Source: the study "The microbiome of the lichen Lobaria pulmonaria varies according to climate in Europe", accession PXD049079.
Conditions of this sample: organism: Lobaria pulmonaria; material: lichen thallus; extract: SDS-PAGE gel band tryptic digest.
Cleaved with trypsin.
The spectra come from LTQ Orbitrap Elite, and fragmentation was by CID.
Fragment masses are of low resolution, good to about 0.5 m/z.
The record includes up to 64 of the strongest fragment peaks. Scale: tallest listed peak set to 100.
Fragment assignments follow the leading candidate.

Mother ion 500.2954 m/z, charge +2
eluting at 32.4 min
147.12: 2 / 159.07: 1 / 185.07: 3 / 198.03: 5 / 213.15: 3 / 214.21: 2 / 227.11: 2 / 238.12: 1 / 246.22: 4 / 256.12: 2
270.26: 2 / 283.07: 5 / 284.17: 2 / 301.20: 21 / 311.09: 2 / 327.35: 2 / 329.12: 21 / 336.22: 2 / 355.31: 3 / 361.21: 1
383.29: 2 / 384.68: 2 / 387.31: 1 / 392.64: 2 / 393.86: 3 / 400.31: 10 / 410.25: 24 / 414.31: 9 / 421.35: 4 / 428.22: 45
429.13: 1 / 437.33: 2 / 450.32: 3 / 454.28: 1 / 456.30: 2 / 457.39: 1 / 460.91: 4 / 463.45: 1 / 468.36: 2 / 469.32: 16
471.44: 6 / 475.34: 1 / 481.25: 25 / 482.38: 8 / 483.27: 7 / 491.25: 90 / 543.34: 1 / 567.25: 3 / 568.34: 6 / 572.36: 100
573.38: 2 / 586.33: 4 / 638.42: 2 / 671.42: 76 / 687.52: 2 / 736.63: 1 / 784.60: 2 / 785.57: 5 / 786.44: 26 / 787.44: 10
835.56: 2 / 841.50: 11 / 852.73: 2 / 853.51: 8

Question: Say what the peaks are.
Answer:
198.03 b3-H2O
246.22 y2
301.20 a4
329.12 b4
400.31 a5
410.25 b5-H2O
414.31 y4
421.35 y9^2
428.22 b5
429.13 b5 isotope
481.25 b6-H2O
482.38 b6-H2O isotope
491.25 p-H2O^2
568.34 b7-H2O
572.36 y6
573.38 y6 isotope
586.33 b7
671.42 y7
784.60 y8
841.50 y9
853.51 b10

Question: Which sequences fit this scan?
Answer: GTGIVASPAVK
Posterior probability: 0.99